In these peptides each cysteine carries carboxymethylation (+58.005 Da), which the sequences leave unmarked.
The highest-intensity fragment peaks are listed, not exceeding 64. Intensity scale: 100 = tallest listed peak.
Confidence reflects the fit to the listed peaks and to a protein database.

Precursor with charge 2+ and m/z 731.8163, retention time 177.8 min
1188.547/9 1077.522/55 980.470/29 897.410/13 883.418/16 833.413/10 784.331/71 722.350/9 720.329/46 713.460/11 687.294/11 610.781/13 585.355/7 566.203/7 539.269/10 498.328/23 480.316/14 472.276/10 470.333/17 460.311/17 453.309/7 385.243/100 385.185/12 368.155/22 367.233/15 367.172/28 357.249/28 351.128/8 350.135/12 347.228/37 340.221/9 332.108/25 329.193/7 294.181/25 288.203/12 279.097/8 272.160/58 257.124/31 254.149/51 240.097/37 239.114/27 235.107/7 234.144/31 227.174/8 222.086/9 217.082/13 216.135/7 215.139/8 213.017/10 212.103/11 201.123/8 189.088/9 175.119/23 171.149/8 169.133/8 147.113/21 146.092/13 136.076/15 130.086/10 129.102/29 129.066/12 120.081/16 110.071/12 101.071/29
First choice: SEDYALPSYM(ox)DR
Est. probability: 90%
Competing matches: nothing close
Mods: oxidation on M10 | Monoisotopic mass: 1461.6082 Da | Matched intensity: 18% | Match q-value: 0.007 | Protein match: Cytochrome c oxidase subunit 4 (COX4I1, A0A2R8MBJ1) | Taxon: Callithrix jacchus | Neutral mass: 1461.618 Da
Fragment ions:
- 784.33: y6
- 720.33: y6-CH4SO
- 332.11: b3
- 175.12: y1
- 136.08: immonium Y
- 897.41: y7
- 217.08: b2
- 833.41: y7-CH4SO
- 189.09: a2
- 566.20: b5

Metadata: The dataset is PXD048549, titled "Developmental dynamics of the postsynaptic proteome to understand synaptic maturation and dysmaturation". Species in the dataset: Callithrix jacchus and Mus musculus. The protein sample was treated with trypsin for digestion. Acquired on Q Exactive HF-X with HCD.